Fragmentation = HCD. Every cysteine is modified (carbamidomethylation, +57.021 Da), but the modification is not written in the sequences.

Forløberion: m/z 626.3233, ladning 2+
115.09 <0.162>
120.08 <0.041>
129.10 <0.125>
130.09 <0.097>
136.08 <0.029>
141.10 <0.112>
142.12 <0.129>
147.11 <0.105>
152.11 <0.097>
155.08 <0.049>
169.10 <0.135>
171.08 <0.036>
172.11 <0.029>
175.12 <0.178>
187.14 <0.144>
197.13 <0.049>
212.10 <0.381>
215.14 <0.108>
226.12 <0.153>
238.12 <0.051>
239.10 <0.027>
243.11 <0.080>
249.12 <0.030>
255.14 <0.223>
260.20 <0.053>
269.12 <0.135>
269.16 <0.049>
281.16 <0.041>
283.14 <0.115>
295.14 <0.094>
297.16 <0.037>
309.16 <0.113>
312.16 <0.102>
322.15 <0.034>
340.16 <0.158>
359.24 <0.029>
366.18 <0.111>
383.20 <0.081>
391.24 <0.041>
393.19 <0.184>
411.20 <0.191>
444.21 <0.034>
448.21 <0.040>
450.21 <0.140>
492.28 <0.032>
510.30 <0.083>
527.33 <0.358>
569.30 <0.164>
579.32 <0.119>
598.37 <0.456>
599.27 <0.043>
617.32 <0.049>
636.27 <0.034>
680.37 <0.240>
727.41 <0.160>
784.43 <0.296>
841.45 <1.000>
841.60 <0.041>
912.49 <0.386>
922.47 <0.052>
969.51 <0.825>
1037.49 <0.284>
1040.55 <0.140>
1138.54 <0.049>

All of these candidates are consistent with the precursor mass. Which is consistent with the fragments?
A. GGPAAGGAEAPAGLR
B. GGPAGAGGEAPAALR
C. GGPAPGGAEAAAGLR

Best fit: B

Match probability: 0.99
Fragment annotation: {"175.12": "y1", "359.24": "y3", "527.33": "y5", "598.37": "y6", "727.41": "y7", "784.43": "y8", "841.45": "y9", "912.49": "y10", "969.51": "y11", "1040.55": "y12", "569.30": "y13(2+)", "212.10": "b3", "283.14": "b4", "340.16": "b5", "411.20": "b6", "510.30": "y5-NH3", "322.15": "b5-H2O", "393.19": "b6-H2O", "450.21": "b7-H2O", "636.27": "b9-H2O", "255.14": "a4", "383.20": "a6", "617.32": "precursor-H2O(2+)", "141.10": "internal PA-CO", "155.08": "internal GP", "169.10": "internal PA", "226.12": "internal GPA", "243.11": "internal GAGG", "297.16": "internal PAGA"}